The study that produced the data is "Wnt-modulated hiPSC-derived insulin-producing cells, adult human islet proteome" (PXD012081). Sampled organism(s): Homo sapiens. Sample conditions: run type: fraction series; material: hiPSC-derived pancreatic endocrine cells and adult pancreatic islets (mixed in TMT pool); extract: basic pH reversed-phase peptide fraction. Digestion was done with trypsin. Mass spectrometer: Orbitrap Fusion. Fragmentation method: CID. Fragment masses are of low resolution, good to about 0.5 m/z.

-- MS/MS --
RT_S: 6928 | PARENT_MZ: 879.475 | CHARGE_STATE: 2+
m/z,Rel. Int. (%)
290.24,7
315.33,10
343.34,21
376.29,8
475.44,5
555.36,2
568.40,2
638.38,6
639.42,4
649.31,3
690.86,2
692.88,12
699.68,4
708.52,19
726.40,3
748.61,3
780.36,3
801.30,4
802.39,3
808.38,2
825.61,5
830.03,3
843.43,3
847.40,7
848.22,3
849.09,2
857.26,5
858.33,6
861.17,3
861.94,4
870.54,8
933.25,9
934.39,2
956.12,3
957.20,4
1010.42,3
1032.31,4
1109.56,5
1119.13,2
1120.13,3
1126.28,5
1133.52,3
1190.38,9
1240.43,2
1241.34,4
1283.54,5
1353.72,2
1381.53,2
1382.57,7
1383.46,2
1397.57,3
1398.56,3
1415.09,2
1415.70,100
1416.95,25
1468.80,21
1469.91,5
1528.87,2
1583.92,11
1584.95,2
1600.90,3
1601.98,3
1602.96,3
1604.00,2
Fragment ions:
1415.70	y13
343.34	b1
1468.80	b12
708.52	b5-H2O or y13++
1583.92	b13
315.33	a1
933.25	y8
1190.38	y11
870.54	parent-H2O++
290.24	y2
858.33	y7-H2O
825.61	b6
1469.91	b12 iso1
1109.56	b9
1010.42	b8
649.31	y5
726.40	b5
1397.57	y13-H2O
1133.52	y10
1398.56	y13-H2O iso1
934.39	y8 iso1
1353.72	b11
1584.95	b13 iso1
568.40	b3
808.38	b6-NH3
Best match: [+229.1629]-IPQGTVGQVMLDDR, confident, 99%
Elemental formula: C72[13C]4H129N20[15N]O24S
Theoretical neutral mass: 1756.9345 Da
Intensity explained: 61%
Cleavages seen: 10 of 13
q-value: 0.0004
Observed mass: 1756.935 Da